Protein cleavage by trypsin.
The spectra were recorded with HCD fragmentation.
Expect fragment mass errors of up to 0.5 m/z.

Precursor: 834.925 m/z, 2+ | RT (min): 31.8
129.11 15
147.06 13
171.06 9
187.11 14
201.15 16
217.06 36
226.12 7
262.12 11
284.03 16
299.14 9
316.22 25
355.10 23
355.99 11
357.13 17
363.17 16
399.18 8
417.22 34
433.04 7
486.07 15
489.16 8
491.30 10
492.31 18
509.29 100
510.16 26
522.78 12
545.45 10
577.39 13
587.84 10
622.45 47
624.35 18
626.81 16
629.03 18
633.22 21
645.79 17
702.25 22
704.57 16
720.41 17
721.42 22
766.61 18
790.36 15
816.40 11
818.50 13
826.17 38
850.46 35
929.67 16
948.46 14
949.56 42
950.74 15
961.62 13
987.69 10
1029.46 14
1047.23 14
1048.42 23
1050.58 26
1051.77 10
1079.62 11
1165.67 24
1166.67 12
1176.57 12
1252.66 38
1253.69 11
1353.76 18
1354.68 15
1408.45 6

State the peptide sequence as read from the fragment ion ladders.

Taking the precursor at m/z 834.925 with its charge of 2+, we get a neutral mass of 1667.835 Da.

With water plus a proton (19.018) as the starting point, the y ladder from the C-terminus reads:
y1 147.06: +128.04 = K/Q
y(n) 509.29: +362.23 = residues left unassigned
y(n) 622.45: +113.16 = L/I
y(n) 721.42: +98.97 = V
y(n) 850.46: +129.04 = E
y(n) 949.56: +99.10 = V
y(n) 1050.58: +101.02 = T
y(n) 1165.67: +115.09 = D
y(n) 1252.66: +86.99 = S
y(n) 1353.76: +101.10 = T
From: last y ion; to: whole peptide (MH+); difference: 315.08 = a gap (could be E + W, in either order)

b series from the N-terminal end, starting value H+ (1.007):
b2 217.06: +216.05 = a gap (could be C + L/I, or D + T, or E + S, in either order)
b3 316.22: +99.16 = V
b4 417.22: +101.00 = T
b(n) 720.41: +303.19 = a gap (could be F + R, or M(+15.99) + R, in either order)
b(n) 948.46: +228.05 = a gap (could be D + L/I, or E + V, or M + P, or N + N, in either order)

From these steps alone: <gap 216.05>VTSDTVEVL<gap 362.23>(K/Q). I and L are not distinguished.

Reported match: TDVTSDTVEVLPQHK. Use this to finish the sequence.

TD weighs 216.075, for the gap of 216.05.
PQH weighs 362.170, for the gap of 362.23.
The whole peptide comes to 1667.837 Da, against 1667.835 measured.

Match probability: 0.99
Annotation: y1 147.06, y4 509.29, y5 622.45, y6 721.42, y7 850.46, y8 949.56, y9 1050.58, y10 1165.67, y11 1252.66, y11 2+ 626.81, y12 1353.76, b2 217.06, b3 316.22, b4 417.22, b7 720.41, b9 948.46, y1-H2O 129.11, y4-H2O 491.30, y4-NH3 492.31, b4-H2O 399.18, b7-H2O 702.25, b10-H2O 1029.46, precursor-H2O 2+ 826.17, y4 iso1 510.16, y8 iso1 950.74, y9 iso1 1051.77, y10 iso1 1166.67, y11 iso1 1253.69, y12 iso1 1354.68